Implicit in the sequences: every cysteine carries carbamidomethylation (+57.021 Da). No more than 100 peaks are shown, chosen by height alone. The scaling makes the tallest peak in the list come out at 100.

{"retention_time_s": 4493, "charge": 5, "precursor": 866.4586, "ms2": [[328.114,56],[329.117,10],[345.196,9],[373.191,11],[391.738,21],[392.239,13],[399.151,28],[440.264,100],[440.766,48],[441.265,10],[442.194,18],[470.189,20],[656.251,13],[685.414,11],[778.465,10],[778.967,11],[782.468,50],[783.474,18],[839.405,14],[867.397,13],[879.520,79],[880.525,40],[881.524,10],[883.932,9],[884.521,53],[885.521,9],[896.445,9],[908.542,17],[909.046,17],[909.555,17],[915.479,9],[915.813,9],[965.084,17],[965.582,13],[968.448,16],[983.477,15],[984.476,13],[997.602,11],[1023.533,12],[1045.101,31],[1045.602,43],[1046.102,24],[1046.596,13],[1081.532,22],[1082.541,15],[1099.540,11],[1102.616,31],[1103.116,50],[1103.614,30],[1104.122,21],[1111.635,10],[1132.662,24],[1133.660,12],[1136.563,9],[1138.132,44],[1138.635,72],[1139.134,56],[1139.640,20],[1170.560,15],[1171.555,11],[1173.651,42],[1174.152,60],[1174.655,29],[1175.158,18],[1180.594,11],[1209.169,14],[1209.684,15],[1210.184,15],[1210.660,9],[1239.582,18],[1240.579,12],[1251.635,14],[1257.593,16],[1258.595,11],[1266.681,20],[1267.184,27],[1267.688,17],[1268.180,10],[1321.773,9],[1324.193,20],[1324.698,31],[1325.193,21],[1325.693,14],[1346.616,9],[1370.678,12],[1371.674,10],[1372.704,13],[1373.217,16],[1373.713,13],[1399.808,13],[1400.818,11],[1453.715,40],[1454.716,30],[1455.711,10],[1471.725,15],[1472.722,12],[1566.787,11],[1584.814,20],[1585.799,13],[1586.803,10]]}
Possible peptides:
  AMAVLTDHPYASLTLPDDAAADCLFLRPGLPGVPPFLLHR	0.99
PTMs: only the fixed ones; Elemental formula: C198H307N51O54S2; Precursor error: +6.5 ppm; Backbone bonds with an ion: 21 of 39; Protein match: Putative hydrolase DDAH2 (DDAH2, O95865); Position in protein: 198-237; Species: Homo sapiens; Observed mass: 4327.257 Da; Residues the ladder does not order: A1-V4, L5-H8, P9-A11, F25-L26, R27-L30, P31-V33, F36-R40
Peaks accounted for: 685.414: y5+ | 782.468: y6+ | 391.738: y6++ | 879.520: y7+ | 440.264: y7++ | 1132.662: y10+ | 778.465: y14++ | 908.542: y16++ | 965.084: y17++ | 1045.101: y18++ | 1102.616: y19++ | 1138.132: y20++ | 1173.651: y21++ | 1209.169: y22++ | 1266.681: y23++ | 1324.193: y24++ | 915.479: y25+++ | 373.191: b4+ | 839.405: b8+ | 1170.560: b11+ | 1257.593: b12+ | 1370.678: b13+ | 1471.725: b14+ | 1584.814: b15+ | 1239.582: b12-H2O+ | 1453.715: b14-H2O+ | 1566.787: b15-H2O+ | 345.196: a4+ | 328.114: int. PDD | 399.151: int. PDDA | 470.189: int. PDDAA | 329.117: int. PDD 13C | 392.239: y6++ 13C | 440.766: y7++ 13C | 441.265: y7++ 13C2 | 778.967: y14++ 13C | 783.474: y6+ 13C | 880.525: y7+ 13C | 881.524: y7+ 13C2 | 909.046: y16++ 13C | 909.555: y16++ 13C2 | 915.813: y25+++ 13C | 965.582: y17++ 13C | 1045.602: y18++ 13C | 1046.102: y18++ 13C2 | 1046.596: y18++ 13C3 | 1103.116: y19++ 13C | 1103.614: y19++ 13C2 | 1104.122: y19++ 13C3 | 1133.660: y10+ 13C | 1138.635: y20++ 13C | 1139.134: y20++ 13C2 | 1139.640: y20++ 13C3 | 1171.555: b11+ 13C | 1174.152: y21++ 13C | 1174.655: y21++ 13C2 | 1175.158: y21++ 13C3 | 1240.579: b12-H2O+ 13C | 1258.595: b12+ 13C | 1267.184: y23++ 13C | 1267.688: y23++ 13C2 | 1268.180: y23++ 13C3 | 1324.698: y24++ 13C | 1325.193: y24++ 13C2 | 1325.693: y24++ 13C3 | 1371.674: b13+ 13C | 1454.716: b14-H2O+ 13C | 1455.711: b14-H2O+ 13C2 | 1472.722: b14+ 13C

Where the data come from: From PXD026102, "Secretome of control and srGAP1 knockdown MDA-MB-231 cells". Taxonomy: Homo sapiens. Sample details: strain: MDA-MB-231; material: conditioned medium (secretome); health: breast cancer; time: 48 h conditioning. Enzymatic digestion was performed using trypsin. MS used: Q Exactive HF.